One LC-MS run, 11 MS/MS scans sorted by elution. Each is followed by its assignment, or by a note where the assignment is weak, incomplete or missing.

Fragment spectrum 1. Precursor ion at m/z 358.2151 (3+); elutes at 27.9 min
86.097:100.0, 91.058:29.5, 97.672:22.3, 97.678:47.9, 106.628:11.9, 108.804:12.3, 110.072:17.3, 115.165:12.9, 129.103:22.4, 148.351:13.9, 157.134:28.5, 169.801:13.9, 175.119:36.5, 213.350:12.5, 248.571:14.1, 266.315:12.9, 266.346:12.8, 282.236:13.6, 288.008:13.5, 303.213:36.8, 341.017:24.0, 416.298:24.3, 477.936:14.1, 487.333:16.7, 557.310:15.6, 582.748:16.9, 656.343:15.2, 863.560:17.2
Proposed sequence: no peptide assigned

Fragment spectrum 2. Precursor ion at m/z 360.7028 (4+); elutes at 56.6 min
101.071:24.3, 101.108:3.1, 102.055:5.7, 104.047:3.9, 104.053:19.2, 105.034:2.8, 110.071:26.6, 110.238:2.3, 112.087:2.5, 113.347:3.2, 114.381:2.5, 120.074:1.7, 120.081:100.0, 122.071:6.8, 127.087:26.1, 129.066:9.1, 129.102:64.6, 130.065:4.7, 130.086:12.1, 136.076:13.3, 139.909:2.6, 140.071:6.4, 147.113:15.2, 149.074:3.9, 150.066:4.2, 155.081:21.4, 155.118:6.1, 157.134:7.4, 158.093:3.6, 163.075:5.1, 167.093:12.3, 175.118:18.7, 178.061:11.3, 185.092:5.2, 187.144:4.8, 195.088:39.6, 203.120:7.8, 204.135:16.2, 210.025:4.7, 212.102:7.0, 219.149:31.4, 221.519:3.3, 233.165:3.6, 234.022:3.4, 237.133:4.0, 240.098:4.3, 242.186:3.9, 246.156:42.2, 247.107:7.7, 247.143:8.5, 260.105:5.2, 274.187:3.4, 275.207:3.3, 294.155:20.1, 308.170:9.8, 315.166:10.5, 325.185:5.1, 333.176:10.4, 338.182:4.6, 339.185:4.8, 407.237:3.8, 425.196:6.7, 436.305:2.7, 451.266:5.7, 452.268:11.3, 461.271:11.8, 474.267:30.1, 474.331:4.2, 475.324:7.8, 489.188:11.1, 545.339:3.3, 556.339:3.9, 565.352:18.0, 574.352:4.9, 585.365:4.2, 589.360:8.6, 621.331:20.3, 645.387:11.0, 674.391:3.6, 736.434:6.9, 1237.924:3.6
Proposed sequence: unknown

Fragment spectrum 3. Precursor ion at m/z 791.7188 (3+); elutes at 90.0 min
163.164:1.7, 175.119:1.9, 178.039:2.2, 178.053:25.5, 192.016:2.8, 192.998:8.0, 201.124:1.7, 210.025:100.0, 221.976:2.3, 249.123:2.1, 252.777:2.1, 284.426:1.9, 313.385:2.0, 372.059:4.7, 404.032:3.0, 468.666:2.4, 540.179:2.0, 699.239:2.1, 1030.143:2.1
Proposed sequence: VTISC(+57.02)RASQDINNYLNWYR
P(correct): 0.35
Annotated peaks:
* 175.119 = y1
* 201.124 = b2

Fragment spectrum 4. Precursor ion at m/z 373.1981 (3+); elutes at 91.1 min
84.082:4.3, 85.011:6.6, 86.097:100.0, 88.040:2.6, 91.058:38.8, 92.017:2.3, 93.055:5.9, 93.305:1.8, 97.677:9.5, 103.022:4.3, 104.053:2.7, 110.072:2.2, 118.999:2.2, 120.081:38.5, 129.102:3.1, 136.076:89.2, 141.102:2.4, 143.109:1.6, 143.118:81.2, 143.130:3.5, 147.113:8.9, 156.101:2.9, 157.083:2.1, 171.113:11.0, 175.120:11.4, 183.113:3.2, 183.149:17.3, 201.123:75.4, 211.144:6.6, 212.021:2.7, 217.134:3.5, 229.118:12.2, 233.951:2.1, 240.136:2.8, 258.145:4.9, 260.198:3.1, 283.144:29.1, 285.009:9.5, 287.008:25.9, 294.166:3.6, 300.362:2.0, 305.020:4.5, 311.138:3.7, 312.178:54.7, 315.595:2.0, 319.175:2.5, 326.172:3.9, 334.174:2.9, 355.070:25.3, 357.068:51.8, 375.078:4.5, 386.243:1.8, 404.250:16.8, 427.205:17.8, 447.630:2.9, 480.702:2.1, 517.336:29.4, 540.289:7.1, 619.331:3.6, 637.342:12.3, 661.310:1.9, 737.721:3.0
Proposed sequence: not identified

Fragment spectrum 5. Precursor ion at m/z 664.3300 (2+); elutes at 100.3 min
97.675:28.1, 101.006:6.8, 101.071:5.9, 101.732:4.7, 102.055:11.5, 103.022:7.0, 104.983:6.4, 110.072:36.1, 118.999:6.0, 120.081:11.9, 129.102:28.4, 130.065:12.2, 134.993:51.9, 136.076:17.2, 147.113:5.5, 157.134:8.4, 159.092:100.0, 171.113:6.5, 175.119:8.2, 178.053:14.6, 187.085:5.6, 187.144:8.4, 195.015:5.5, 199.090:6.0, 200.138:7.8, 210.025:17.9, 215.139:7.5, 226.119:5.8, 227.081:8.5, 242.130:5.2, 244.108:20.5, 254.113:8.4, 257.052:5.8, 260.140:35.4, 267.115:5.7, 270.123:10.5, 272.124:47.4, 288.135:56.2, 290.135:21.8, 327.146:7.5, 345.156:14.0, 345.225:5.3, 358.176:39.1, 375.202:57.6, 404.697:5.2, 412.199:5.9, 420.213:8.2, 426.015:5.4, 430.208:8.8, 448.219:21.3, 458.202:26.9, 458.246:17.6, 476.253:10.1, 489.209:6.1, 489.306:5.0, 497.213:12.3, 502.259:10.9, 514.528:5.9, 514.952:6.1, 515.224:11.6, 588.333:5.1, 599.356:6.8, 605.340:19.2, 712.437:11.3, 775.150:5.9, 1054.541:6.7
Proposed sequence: no confident match

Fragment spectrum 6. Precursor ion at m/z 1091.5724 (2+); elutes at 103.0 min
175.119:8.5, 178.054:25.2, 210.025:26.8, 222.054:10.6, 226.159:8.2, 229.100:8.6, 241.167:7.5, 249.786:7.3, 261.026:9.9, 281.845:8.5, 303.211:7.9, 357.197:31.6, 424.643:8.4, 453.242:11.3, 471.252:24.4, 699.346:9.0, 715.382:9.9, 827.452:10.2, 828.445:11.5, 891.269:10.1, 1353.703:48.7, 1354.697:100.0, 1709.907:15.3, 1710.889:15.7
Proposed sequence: no peptide assigned

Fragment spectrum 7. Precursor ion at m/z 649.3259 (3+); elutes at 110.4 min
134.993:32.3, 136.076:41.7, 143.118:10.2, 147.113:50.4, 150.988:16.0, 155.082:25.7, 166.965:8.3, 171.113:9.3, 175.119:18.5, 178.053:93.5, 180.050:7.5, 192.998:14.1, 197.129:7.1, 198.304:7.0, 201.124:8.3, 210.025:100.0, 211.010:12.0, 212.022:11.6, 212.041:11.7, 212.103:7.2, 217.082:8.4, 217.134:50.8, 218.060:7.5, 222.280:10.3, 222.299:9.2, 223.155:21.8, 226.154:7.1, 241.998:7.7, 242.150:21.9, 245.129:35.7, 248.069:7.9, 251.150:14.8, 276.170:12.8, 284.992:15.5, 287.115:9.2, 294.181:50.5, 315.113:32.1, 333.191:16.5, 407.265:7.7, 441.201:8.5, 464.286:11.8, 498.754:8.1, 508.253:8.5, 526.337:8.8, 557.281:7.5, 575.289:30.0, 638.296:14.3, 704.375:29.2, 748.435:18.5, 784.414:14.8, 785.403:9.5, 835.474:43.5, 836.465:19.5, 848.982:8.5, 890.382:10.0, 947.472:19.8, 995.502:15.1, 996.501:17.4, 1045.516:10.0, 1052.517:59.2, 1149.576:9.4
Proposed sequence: unknown
Part of the spectrum fits: FPGC(+57.02)SVANGLFK, 2+, precursor 648.82. Ions: y1 147.113, b2 245.129, y2 294.181, y3 407.265, y4 464.286, y7 748.435, b9 890.382, y9 995.502, y10 1052.517, y11 1149.576

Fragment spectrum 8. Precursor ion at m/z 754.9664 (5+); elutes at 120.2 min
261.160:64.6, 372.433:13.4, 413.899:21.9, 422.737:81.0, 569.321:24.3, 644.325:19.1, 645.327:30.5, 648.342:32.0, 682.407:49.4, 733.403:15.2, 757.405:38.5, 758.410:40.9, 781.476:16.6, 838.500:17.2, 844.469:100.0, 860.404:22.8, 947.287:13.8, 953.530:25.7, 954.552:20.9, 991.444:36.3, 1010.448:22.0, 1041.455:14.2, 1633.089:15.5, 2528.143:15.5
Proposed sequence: no confident match

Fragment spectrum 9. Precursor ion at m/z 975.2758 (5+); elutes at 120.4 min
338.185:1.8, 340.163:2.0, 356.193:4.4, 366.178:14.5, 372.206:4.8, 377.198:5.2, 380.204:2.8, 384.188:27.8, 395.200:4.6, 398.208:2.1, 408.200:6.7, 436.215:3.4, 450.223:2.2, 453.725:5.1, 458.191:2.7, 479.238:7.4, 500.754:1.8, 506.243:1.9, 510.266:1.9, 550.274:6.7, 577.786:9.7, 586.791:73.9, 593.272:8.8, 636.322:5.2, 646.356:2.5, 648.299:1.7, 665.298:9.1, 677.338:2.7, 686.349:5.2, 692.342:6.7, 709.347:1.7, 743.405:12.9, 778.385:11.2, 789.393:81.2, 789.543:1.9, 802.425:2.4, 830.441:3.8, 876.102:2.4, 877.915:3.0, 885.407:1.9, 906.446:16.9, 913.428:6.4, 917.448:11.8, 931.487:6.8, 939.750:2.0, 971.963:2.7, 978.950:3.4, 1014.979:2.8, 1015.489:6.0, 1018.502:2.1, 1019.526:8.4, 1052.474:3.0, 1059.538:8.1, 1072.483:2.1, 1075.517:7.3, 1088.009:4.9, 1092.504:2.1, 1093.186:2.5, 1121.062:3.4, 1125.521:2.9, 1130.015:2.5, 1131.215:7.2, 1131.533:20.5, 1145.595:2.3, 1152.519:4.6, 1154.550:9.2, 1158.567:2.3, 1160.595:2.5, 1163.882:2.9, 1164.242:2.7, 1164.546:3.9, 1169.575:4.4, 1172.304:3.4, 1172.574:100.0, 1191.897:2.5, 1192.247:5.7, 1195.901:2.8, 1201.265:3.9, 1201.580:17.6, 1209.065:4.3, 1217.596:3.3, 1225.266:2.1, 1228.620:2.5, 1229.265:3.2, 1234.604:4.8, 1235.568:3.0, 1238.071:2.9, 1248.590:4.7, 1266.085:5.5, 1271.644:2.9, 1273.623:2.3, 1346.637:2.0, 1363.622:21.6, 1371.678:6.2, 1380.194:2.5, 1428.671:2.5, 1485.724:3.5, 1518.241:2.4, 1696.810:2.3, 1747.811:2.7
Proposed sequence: unidentified
Part of the spectrum fits: RAAAMGAQQEAHFEQQAMFAELGGPGGTGATSPPLSSSR, 4+, precursor 976.22. Ions: y4 436.215, y6 646.356, y7 743.405, y8 830.441, y9 931.487, y11 1059.538, y12 1160.595, y15 1371.678, y17 1485.724

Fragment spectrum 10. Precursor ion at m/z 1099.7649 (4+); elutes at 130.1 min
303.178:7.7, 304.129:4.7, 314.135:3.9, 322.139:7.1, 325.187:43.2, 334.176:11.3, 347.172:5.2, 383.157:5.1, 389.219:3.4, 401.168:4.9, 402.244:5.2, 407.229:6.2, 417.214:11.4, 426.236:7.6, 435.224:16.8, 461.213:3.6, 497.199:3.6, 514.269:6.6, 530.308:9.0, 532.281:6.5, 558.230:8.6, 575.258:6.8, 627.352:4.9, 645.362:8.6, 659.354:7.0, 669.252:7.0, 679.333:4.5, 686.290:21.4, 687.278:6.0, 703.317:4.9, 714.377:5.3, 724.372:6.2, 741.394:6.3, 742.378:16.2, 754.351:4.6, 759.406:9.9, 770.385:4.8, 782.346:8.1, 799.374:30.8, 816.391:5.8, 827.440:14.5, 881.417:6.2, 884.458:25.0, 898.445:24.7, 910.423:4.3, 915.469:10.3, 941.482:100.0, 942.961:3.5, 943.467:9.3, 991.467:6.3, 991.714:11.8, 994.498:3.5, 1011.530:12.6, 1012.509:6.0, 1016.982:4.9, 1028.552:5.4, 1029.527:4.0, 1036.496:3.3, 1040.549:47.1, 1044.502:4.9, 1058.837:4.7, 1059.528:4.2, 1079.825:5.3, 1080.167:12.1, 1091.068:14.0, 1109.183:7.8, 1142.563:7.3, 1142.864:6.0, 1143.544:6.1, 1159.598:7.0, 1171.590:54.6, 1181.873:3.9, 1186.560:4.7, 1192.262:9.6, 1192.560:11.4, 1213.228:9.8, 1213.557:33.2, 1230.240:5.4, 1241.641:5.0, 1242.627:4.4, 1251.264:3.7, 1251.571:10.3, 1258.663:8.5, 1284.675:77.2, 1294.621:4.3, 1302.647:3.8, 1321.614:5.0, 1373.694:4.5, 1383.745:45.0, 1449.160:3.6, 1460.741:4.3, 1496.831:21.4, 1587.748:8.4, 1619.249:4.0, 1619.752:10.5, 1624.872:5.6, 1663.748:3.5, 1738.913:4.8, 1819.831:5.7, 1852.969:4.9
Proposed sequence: unknown
Part of the spectrum fits: QAFNNQLVLMVGGPAEQVQR, 2+, precursor 1100.07. Ions: y2 303.178, b3 347.172, y3 402.244, b4 461.213, y4 530.308, b5 575.258, b6 703.317, y7 827.440, y8 884.458, b8 915.469, y9 941.482, b9 1028.552, y10 1040.549, b10 1159.598, y11 1171.590, b11 1258.663, y12 1284.675, y13 1383.745, y14 1496.831, y17 1852.969

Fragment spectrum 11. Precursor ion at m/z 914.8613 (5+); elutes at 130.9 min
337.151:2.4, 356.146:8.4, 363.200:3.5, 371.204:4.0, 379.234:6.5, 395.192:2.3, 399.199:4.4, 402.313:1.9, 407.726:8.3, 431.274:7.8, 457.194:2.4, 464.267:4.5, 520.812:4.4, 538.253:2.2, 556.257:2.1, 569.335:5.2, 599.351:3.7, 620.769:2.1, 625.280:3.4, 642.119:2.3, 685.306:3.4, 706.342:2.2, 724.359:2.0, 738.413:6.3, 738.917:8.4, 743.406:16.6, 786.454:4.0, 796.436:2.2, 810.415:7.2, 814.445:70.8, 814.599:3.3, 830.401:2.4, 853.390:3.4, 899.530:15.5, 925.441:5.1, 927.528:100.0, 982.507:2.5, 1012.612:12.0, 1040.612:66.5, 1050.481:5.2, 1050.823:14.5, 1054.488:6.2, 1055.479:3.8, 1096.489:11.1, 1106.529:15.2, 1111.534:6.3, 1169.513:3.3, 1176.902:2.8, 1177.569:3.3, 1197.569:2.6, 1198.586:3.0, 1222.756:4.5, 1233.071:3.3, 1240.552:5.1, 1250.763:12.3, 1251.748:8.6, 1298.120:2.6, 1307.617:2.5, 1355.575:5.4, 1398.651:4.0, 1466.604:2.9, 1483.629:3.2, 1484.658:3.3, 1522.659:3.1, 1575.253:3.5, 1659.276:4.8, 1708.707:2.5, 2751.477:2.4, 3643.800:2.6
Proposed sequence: QC(+57.02)TSATMLHRVEYTPLHC(+57.02)ALLEKHQEC(+57.02)VHLLLYYLSR
P(correct): 0.60
Annotated peaks:
* 927.528 = y7
* 814.445 = y6
* 1040.612 = y8
* 407.726 = y6 2+
* 464.267 = y7 2+
* 520.812 = y8 2+
* 1169.513 = b10-NH3
* 1298.120 = b22-NH3 2+
* 796.436 = y6-H2O

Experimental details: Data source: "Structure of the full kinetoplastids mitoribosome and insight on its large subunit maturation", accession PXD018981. Species in the dataset: Leishmania tarentolae and Trypanosoma cruzi cruzi. Proteins precipitated in cold ammonium acetate/methanol, digested with trypsin, analysed by nanoLC-MS/MS on a Q Exactive Plus with EASY-nanoLC 1000, label-free. Digestion was done with trypsin. The fragmentation method was HCD.